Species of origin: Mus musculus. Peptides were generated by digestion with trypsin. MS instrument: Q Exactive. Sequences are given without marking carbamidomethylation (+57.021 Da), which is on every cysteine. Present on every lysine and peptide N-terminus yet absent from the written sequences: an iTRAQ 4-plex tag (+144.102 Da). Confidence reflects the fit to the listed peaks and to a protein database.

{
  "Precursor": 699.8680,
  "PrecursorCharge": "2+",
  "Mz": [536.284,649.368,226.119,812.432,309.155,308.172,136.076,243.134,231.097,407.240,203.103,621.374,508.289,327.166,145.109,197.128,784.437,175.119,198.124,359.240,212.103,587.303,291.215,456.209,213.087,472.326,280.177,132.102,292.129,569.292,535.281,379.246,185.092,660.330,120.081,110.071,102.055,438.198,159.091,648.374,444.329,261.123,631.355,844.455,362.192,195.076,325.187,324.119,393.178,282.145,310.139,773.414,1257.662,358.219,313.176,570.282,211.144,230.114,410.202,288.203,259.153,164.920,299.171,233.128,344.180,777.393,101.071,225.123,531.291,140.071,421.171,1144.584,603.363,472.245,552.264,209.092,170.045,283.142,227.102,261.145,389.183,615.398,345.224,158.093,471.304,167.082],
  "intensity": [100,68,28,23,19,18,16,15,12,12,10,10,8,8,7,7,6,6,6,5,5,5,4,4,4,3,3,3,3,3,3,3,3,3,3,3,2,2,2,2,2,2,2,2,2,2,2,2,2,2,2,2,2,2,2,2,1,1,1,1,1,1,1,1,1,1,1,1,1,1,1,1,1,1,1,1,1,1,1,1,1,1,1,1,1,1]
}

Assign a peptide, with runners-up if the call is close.
* YVEIYPQTEL (0.99)

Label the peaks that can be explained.
* 101.071 = imm Q
* 102.055 = imm E
* 132.102 = y1+
* 136.076 = imm Y
* 145.109 = tag ion
* 198.124 = internal PQ-CO
* 203.103 = internal TE-CO
* 212.103 = internal QT-H2O
* 213.087 = internal TE-H2O
* 226.119 = internal PQ
* 230.114 = internal QT
* 231.097 = internal TE
* 233.128 = internal YP-CO
* 243.134 = y2-H2O+
* 261.123 = internal YP
* 261.145 = y2+
* 280.177 = a1+
* 308.172 = b1+
* 309.155 = internal PQT-H2O
* 327.166 = internal PQT
* 344.180 = y3-H2O+
* 362.192 = y3+
* 379.246 = a2+
* 389.183 = internal YPQ
* 407.240 = b2+
* 456.209 = internal PQTE
* 472.245 = y4-H2O+
* 508.289 = a3+
* 536.284 = b3+
* 569.292 = y5-H2O+
* 570.282 = y5-NH3+
* 587.303 = y5+
* 621.374 = a4+
* 631.355 = b4-H2O+
* 649.368 = b4+
* 784.437 = a5+
* 812.432 = b5+